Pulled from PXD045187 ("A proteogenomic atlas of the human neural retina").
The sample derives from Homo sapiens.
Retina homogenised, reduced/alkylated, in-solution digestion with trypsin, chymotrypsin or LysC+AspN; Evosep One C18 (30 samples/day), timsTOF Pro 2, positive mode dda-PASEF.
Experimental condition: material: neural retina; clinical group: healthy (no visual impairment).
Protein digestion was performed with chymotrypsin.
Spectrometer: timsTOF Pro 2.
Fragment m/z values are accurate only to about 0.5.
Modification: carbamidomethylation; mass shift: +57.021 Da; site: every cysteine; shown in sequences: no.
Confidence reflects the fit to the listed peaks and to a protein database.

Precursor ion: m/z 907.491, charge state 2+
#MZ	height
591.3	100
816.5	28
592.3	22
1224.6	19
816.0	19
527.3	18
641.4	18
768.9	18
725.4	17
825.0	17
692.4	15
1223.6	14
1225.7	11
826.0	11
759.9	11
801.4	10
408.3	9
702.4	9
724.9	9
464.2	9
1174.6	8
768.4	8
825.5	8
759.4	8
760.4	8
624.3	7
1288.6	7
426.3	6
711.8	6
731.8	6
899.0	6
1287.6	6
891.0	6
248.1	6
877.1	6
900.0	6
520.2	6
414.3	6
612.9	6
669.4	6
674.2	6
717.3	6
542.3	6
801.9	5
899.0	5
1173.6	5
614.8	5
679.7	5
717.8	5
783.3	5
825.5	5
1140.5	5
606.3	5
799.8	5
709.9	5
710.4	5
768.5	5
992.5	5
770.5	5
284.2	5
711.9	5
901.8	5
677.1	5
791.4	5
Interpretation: LVSNLNPERVTPQSLF
P(correct): 99%
Other candidates: none close
Calculated mass: 1812.9734 Da | Explained intensity: 40% | From protein: Polypyrimidine tract-binding protein 1 (PTBP1, P26599) | Position in protein: 366-381 | Observed mass: 1812.967 Da | Order not fixed by the main ion series: L1-V2, S3-N4, P7-R9, P12-Q13, S14-L15
What each peak is: y5 591.3 | y6 692.4 | y7 791.4 | y10 1173.6 | y11 1287.6 | y14^2+ 801.4 | b4 414.3 | b5 527.3 | b6 641.4 | b11 1223.6 | b13^2+ 724.9 | b15^2+ 825.0 | b6-17 624.3 | a7 710.4 | y5 isotope 592.3